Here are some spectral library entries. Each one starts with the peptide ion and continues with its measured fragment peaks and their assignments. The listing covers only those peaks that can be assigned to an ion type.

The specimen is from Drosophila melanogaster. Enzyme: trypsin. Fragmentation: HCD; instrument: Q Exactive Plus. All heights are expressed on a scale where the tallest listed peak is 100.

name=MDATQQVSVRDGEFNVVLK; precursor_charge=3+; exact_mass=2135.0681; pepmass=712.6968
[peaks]
1) 147.1130 : 32 <y1>
2) 185.1650 : 22 <internal VL-CO>
3) 186.1240 : 46 <internal NV-CO>
4) 213.1602 : 12 <internal VL>
5) 214.1189 : 10 <internal NV>
6) 219.0800 : 34 <a2>
7) 230.1134 : 10 <internal TQ>
8) 247.0751 : 99 <b2>
9) 260.1973 : 41 <y2>
10) 318.1122 : 43 <b3>
11) 359.2653 : 17 <y3>
12) 401.1493 : 15 <b4-H2O>
13) 419.1594 : 11 <b4>
14) 588.8224 : 11 <y10²⁺>
15) 638.3577 : 9 <y11²⁺>
16) 681.8737 : 64 <y12²⁺>
17) 706.6937 : 9 <prec-H2O³⁺>
18) 731.4083 : 52 <y13²⁺>
19) 786.9296 : 13 <y14-NH3²⁺>
20) 795.4370 : 71 <y14²⁺>
21) 850.9549 : 31 <y15-NH3²⁺>
22) 859.4661 : 80 <y15²⁺>
23) 909.9899 : 72 <y16²⁺>
24) 937.0029 : 13 <y17-NH3²⁺>
25) 945.5090 : 95 <y17²⁺>
26) 994.5150 : 14 <y18-NH3²⁺>
27) 1003.0217 : 100 <y18²⁺>
//
Probability: 0.99

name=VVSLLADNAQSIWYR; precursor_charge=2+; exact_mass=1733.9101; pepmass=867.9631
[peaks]
1) 136.0755 : 4 <Imm-Y>
2) 171.1493 : 22 <a2>
3) 173.1286 : 7 <internal SL-CO>
4) 175.1192 : 18 <y1>
5) 185.1282 : 3 <internal LA>
6) 187.1079 : 2 <internal VS>
7) 199.1442 : 23 <b2>
8) 199.1800 : 3 <internal LL-CO>
9) 201.1234 : 16 <internal SL>
10) 227.1751 : 4 <internal LL>
11) 268.1656 : 24 <b3-H2O>
12) 282.1815 : 5 <internal VSL-H2O>
13) 286.1762 : 29 <b3>
14) 296.1963 : 3 <internal SLL-H2O>
15) 300.1922 : 7 <internal VSL>
16) 314.2077 : 14 <internal SLL>
17) 338.1823 : 20 <y2>
18) 371.2658 : 7 <a4>
19) 381.2497 : 26 <b4-H2O>
20) 385.2446 : 7 <internal SLLA>
21) 399.2606 : 14 <b4>
22) 413.2756 : 18 <internal VSLL>
23) 484.3488 : 5 <a5>
24) 494.3331 : 4 <b5-H2O>
25) 512.3449 : 10 <b5>
26) 524.2620 : 38 <y3>
27) 583.3804 : 2 <b6>
28) 637.3460 : 9 <y4>
29) 724.3774 : 23 <y5>
30) 852.4353 : 18 <y6>
31) 883.4882 : 3 <b9>
32) 923.4749 : 17 <y7>
33) 1037.5160 : 26 <y8>
34) 1135.5157 : 3 <y9-NH3>
35) 1152.5437 : 48 <y9>
36) 1206.5579 : 8 <y10-NH3>
37) 1223.5807 : 100 <y10>
38) 1319.6407 : 3 <y11-NH3>
39) 1336.6654 : 39 <y11>
40) 1449.7421 : 5 <y12>
41) 1536.7821 : 21 <y13>
//
Probability: 0.99

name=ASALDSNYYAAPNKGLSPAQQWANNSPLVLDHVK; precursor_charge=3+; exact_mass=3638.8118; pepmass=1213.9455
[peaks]
1) 297.1554 : 9 <internal PAQ>
2) 383.2407 : 37 <y3>
3) 425.2141 : 12 <internal PAQQ>
4) 458.2251 : 16 <b5>
5) 498.2665 : 20 <y4>
6) 597.3353 : 21 <internal PNKGLS>
7) 611.3522 : 19 <y5>
8) 659.3020 : 9 <b7>
9) 710.4207 : 9 <y6>
10) 746.8978 : 13 <y13²⁺>
11) 805.3398 : 12 <b8-NH3>
12) 822.3628 : 25 <b8>
13) 920.5577 : 52 <y8>
14) 950.4924 : 13 <y17-NH3²⁺>
15) 959.0023 : 53 <y17²⁺>
16) 968.4075 : 9 <b9-NH3>
17) 985.4269 : 12 <b9>
18) 1002.5170 : 16 <y18²⁺>
19) 1003.0199 : 24 <y18²⁺ iso1>
20) 1007.5892 : 27 <y9>
21) 1039.4406 : 13 <b10-NH3>
22) 1056.4620 : 14 <b10>
23) 1087.5682 : 10 <y20²⁺>
24) 1110.4800 : 11 <b11-NH3>
25) 1121.6338 : 19 <y10>
26) 1127.4969 : 25 <b11>
27) 1167.5586 : 10 <b22²⁺>
28) 1207.9384 : 13 <prec-H2O³⁺>
29) 1235.6747 : 47 <y11>
30) 1248.6562 : 24 <y23-NH3²⁺>
31) 1257.1661 : 100 <y23²⁺>
32) 1284.1736 : 15 <y24-NH3²⁺>
33) 1292.6901 : 43 <y24²⁺>
34) 1306.7119 : 62 <y12>
35) 1328.2056 : 41 <y25²⁺>
36) 1360.6448 : 9 <b26²⁺>
37) 1401.2231 : 10 <y26-NH3²⁺>
38) 1409.7380 : 46 <y26²⁺>
39) 1491.2678 : 25 <y27²⁺>
40) 1492.7899 : 45 <y13>
41) 1548.2980 : 10 <y28²⁺>
42) 1591.8053 : 11 <y29²⁺>
43) 1603.8297 : 11 <y14-NH3>
44) 1620.8433 : 13 <y14>
45) 1636.8011 : 21 <b16>
46) 1649.3221 : 20 <y30²⁺>
47) 1723.8362 : 29 <b17>
48) 1916.9955 : 12 <y17>
//
Probability: 0.99

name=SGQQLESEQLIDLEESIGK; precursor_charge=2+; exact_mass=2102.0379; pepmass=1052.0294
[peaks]
1) 147.1130 : 16 <y1>
2) 204.1346 : 44 <y2>
3) 242.1500 : 12 <internal QL>
4) 257.1251 : 18 <internal QQ>
5) 273.1197 : 38 <b3>
6) 317.2188 : 11 <y3>
7) 384.1516 : 15 <b4-NH3>
8) 401.1786 : 54 <b4>
9) 404.2509 : 28 <y4>
10) 496.2531 : 13 <b5-H2O>
11) 497.2354 : 24 <b5-NH3>
12) 514.2626 : 50 <b5>
13) 533.2941 : 27 <y5>
14) 625.2964 : 17 <b6-H2O>
15) 626.2805 : 11 <b6-NH3>
16) 643.3054 : 23 <b6>
17) 662.3359 : 33 <y6>
18) 775.4200 : 32 <y7>
19) 890.4475 : 90 <y8>
20) 906.9683 : 11 <y16-H2O²⁺>
21) 987.4393 : 14 <b9>
22) 1003.5247 : 55 <y9>
23) 1043.0138 : 12 <prec-H2O²⁺>
24) 1083.4900 : 16 <b10-NH3>
25) 1100.5189 : 25 <b10>
26) 1116.6156 : 41 <y10>
27) 1196.5730 : 34 <b11-NH3>
28) 1213.6122 : 12 <b11>
29) 1227.6501 : 15 <y11-NH3>
30) 1244.6794 : 37 <y11>
31) 1373.7126 : 26 <y12>
32) 1460.7498 : 100 <y13>
33) 1571.7728 : 19 <y14-H2O>
34) 1589.7899 : 82 <y14>
35) 1702.8757 : 49 <y15>
//
Probability: 0.99

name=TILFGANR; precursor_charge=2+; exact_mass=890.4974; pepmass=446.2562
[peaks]
1) 74.0608 : 5 <a1>
2) 86.0971 : 48 <Imm-L/I>
3) 112.0872 : 2 <Imm-R-NH3>
4) 120.0811 : 11 <Imm-F>
5) 175.1190 : 6 <y1>
6) 187.1441 : 100 <a2>
7) 199.1806 : 3 <internal IL-CO>
8) 215.1391 : 44 <b2>
9) 227.1755 : 1 <internal IL>
10) 233.1650 : 8 <internal LF-CO>
11) 261.1593 : 3 <internal LF>
12) 282.6481 : 1 <y5²⁺>
13) 328.2235 : 3 <b3>
14) 360.1994 : 2 <y3>
15) 400.1937 : 1 <y4-NH3>
16) 417.2206 : 23 <y4>
17) 564.2890 : 35 <y5>
18) 660.3468 : 1 <y6-NH3>
19) 677.3730 : 57 <y6>
//
Probability: 0.99

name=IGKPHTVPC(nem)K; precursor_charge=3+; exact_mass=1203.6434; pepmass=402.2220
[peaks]
1) 84.0814 : 24 <Imm-K-NH3>
2) 86.0971 : 100 <Imm-L/I>
3) 110.0717 : 15 <Imm-H>
4) 129.1025 : 42 <y1-H2O>
5) 130.0865 : 8 <y1-NH3>
6) 143.1177 : 6 <a2>
7) 147.1129 : 13 <y1>
8) 171.1127 : 3 <b2>
9) 173.1286 : 5 <internal TV-CO>
10) 186.1238 : 12 <internal GK>
11) 201.1240 : 3 <internal TV>
12) 235.1192 : 6 <internal PH>
13) 375.1686 : 4 <y2>
14) 396.1959 : 2 <y6-H2O²⁺>
15) 396.2186 : 9 <prec-H2O³⁺>
16) 420.2369 : 3 <internal GKPH>
17) 435.2369 : 3 <internal PHTV>
18) 444.7222 : 9 <y7-H2O²⁺>
19) 453.7288 : 23 <y7²⁺>
20) 472.2225 : 14 <y3>
21) 537.2816 : 9 <y9-H2O²⁺>
22) 546.2872 : 28 <y9²⁺>
23) 672.3379 : 3 <y5>
24) 906.4469 : 7 <y7>
//
Probability: 0.99